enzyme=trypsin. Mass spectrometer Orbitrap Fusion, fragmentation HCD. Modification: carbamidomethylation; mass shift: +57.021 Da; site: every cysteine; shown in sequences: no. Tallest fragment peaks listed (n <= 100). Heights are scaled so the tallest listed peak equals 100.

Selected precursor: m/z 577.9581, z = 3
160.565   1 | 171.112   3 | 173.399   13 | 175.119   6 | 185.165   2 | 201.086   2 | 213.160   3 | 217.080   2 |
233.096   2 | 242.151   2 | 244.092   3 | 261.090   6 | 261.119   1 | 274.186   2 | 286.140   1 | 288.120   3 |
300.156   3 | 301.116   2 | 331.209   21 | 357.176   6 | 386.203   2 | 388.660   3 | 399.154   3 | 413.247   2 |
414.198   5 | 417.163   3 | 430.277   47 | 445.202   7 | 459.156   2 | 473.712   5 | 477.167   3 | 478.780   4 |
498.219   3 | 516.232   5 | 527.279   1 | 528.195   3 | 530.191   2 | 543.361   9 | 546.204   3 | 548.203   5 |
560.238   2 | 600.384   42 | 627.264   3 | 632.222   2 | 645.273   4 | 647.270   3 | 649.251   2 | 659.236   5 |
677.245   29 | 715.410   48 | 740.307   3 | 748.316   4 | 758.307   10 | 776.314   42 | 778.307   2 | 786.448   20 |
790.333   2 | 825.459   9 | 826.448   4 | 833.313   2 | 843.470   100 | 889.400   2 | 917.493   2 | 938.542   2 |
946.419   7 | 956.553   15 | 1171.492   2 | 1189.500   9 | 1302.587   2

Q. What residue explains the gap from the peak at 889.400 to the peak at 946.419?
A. The gap comes to 57.019. The residue that fits is glycine (G), residue mass 57.021.

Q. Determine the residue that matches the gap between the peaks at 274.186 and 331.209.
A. The residue mass of glycine (G) is 57.021, which matches the gap of 57.023.

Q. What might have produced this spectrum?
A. MQ[+0.9840]SEAEVLGADGIVGVR, highly likely, 95%

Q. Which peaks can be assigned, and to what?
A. [(171.112, "int(LG)"), (175.119, "y1"), (185.165, "int(VL-CO)"), (201.086, "int(EA)"), (213.160, "int(VL)"), (217.080, "int(Q[+0.9840]S)"), (233.096, "a2"), (242.151, "int(LGA)"), (244.092, "int(GAD)"), (261.090, "b2"), (274.186, "y2"), (286.140, "int(DGI)"), (288.120, "int(SEA)"), (300.156, "int(AEV)"), (301.116, "int(GADG)"), (331.209, "y3"), (357.176, "int(LGAD)"), (413.247, "y4-NH3"), (417.163, "int(Q[+0.9840]SEA)"), (430.277, "y4"), (459.156, "b4-H2O"), (477.167, "b4"), (478.780, "y10^2+"), (530.191, "b5-H2O"), (543.361, "y5"), (548.203, "b5"), (600.384, "y6"), (649.251, "a6"), (659.236, "b6-H2O"), (677.245, "b6"), (715.410, "y7"), (748.316, "a7"), (758.307, "b7-H2O"), (776.314, "b7"), (786.448, "y8"), (825.459, "y9-H2O"), (826.448, "y9-NH3"), (843.470, "y9"), (889.400, "b8"), (938.542, "y10-H2O"), (946.419, "b9"), (956.553, "y10"), (1171.492, "b12-H2O"), (1189.500, "b12"), (1302.587, "b13")]

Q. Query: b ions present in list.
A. b2, b4, b5, b6, b7, b8, b9, b12 and b13.

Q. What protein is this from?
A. Heavy metal-binding domain-containing protein (FEAC_28580, A0A0D8FQK1), residues 95 to 111.

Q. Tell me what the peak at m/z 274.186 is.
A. That peak, m/z 274.186, is y2: the last 2 residues (VR), charge 1+.